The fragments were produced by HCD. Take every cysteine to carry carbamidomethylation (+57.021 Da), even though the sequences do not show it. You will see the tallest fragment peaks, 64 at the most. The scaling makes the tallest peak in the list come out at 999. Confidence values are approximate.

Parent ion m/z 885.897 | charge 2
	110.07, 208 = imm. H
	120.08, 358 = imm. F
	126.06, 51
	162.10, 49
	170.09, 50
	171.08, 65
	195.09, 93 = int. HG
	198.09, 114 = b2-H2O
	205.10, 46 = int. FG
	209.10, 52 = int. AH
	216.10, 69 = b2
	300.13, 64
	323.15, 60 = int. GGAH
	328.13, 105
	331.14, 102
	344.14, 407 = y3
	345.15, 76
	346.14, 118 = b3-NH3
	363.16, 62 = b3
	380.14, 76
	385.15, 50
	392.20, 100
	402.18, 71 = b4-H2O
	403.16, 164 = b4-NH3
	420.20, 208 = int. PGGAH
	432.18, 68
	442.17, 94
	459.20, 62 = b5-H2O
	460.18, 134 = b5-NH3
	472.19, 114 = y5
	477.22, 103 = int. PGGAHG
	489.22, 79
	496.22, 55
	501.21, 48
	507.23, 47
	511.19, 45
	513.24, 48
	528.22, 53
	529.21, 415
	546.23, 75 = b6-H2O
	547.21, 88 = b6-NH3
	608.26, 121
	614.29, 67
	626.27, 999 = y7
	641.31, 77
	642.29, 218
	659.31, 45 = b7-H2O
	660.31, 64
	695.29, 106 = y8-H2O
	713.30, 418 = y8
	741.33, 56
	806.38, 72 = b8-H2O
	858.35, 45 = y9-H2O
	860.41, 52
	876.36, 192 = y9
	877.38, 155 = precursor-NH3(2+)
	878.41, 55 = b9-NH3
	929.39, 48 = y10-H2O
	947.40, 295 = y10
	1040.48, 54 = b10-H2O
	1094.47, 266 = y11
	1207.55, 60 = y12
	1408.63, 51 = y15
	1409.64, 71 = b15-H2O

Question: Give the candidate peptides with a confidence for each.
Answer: QSFGGSLFAYSPGGAHGM 0.99

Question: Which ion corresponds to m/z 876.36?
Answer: The peak at m/z 876.36 is the ion y9, which here means the last 9 residues (YSPGGAHGM), charge 1+.

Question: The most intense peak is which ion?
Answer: Ion y7 is the peak at m/z 626.27: the last 7 residues (PGGAHGM), charge 1+.

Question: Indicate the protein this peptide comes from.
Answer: AT-rich interactive domain-containing protein 3A (ARID3A, Q99856), residues 352 to 369.